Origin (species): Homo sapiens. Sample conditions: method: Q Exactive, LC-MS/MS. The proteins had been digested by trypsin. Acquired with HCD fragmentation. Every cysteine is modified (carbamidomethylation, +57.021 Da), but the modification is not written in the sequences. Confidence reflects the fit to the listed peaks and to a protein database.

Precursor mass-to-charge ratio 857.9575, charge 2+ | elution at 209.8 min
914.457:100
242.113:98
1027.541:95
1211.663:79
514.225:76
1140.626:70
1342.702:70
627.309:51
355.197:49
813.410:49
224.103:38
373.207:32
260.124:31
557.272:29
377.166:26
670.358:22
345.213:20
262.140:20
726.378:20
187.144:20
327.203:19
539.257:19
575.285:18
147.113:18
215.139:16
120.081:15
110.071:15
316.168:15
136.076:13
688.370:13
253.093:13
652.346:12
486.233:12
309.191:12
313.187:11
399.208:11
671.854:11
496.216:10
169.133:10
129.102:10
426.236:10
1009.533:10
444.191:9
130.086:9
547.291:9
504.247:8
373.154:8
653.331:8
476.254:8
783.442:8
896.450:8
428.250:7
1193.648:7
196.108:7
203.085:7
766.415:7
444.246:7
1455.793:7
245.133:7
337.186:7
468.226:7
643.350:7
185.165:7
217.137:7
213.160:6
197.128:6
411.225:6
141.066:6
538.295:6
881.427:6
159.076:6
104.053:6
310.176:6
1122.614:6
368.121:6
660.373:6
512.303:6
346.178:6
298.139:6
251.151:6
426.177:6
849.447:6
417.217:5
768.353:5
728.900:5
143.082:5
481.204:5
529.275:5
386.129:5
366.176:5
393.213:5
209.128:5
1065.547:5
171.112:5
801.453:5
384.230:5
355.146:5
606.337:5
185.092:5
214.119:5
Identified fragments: 147.113 (y1), 262.140 (y2), 377.166 (y3), 514.225 (y4), 627.309 (y5), 726.378 (y6), 813.410 (y7), 914.457 (y8), 1027.541 (y9), 1140.626 (y10), 1211.663 (y11), 606.337 (y11++), 1342.702 (y12), 671.854 (y12++), 1455.793 (y13), 159.076 (b2), 260.124 (b3), 373.207 (b4), 504.247 (b5), 575.285 (b6), 688.370 (b7), 801.453 (b8), 129.102 (y1-H2O), 130.086 (y1-NH3), 496.216 (y4-H2O), 896.450 (y8-H2O), 1009.533 (y9-H2O), 1122.614 (y10-H2O), 1193.648 (y11-H2O), 141.066 (b2-H2O), 242.113 (b3-H2O), 355.197 (b4-H2O), 486.233 (b5-H2O), 557.272 (b6-H2O), 670.358 (b7-H2O), 783.442 (b8-H2O), 345.213 (a4), 476.254 (a5), 547.291 (a6), 660.373 (a7), 849.447 (precursor-NH3++), 185.165 (internal VL-CO), 187.144 (internal TI-CO), 197.128 (internal TI-H2O), 203.085 (internal MA), 213.160 (internal VL), 215.139 (internal TI), 217.137 (internal IM-CO), 245.133 (internal IM), 251.151 (internal LH), 253.093 (internal HD), 316.168 (internal IMA), 346.178 (internal TIM), 366.176 (internal LHD), 368.121 (internal HDD), 417.217 (internal TIMA), 481.204 (internal LHDD), 104.053 (M immonium), 110.071 (H immonium)
Candidate sequences: {"GTTIMALLTSVLHDDK": "99%"}
PTMs: none | Elemental formula: C74H127N19O25S | Calculated monoisotopic mass: 1713.8971 Da | Bonds covered: 14 of 15 | Protein match: Cytochrome P450 2C8 (CYP2C8, P10632) | Residues: 384-399 | Protein's organism: Homo sapiens | Neutral mass: 1713.900 Da